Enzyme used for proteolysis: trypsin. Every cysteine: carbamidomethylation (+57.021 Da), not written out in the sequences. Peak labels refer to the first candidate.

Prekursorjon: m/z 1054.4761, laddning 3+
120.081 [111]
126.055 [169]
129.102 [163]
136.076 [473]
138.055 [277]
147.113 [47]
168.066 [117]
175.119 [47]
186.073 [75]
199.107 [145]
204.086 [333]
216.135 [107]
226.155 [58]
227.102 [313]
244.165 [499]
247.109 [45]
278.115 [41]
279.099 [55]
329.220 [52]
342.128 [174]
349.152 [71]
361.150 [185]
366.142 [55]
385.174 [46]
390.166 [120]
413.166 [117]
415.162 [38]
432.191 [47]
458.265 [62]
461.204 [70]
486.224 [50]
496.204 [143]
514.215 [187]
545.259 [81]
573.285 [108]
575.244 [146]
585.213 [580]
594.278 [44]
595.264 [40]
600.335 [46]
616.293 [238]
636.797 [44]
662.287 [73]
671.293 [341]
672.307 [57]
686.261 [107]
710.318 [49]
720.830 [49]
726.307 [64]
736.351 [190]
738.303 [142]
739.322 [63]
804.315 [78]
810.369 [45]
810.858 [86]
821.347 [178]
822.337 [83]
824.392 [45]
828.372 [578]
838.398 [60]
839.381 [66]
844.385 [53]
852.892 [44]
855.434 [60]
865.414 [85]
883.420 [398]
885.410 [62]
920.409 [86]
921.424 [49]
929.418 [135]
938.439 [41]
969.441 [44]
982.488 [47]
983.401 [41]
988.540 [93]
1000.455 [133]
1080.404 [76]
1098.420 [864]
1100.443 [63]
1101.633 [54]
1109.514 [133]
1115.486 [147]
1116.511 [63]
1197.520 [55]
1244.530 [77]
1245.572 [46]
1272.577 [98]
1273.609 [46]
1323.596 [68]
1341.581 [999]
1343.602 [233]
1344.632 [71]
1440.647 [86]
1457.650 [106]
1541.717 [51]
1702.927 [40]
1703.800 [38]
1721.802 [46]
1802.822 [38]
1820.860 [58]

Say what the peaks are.
imm(F) at 120.08, y1-H2O at 129.10, imm(Y) at 136.08, y1 at 147.11, b2-NH3 at 199.11, b2 at 216.14, y2-H2O at 226.16, internal PE at 227.10, y2 at 244.17, internal NY at 278.12, internal DY at 279.10, b3 at 329.22, internal PED at 342.13, internal YAN at 349.15, internal DATP at 385.17, internal PEY at 390.17, internal PEDA at 413.17, b4 at 458.27, internal PEYA at 461.20, internal PEDAT at 514.22, y5 at 545.26, b5 at 573.29, internal PEYAN at 575.24, internal PDAGED at 585.21, y6 at 616.29, b10^2 at 636.80, y13-H2O^2 at 662.29, y13^2 at 671.29, b11^2 at 672.31, y14^2 at 720.83, b6 at 736.35, y8-H2O at 810.37, b13^2 at 810.86, y8 at 828.37, y16-NH3^2 at 844.39, y16^2 at 852.89, b7-H2O at 865.41, b7 at 883.42, y9 at 929.42, y10 at 1000.46, b9 at 1109.51, y11 at 1115.49, y12 at 1244.53, b10 at 1272.58, y13 at 1341.58, b11 at 1343.60, y14 at 1440.65, b12 at 1457.65, y15 at 1541.72, b15-H2O at 1802.82, b15 at 1820.86

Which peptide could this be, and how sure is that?
1) SKIEDYFPEYANYTVPEDATPDAGEDPK | firm

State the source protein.
Guanine nucleotide-binding protein G(olf) subunit alpha (Gnal, Q8CGK7), residues 293 to 320.

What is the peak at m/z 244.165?
For m/z 244.165, the assignment is y2: the last 2 residues (PK), charge 1+.

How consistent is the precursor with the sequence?
Compared with the calculated m/z (1054.4752), the error amounts to +0.9 ppm.

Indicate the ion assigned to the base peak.
m/z 1341.581 is y13: the last 13 residues (PEDATPDAGEDPK), charge 1+.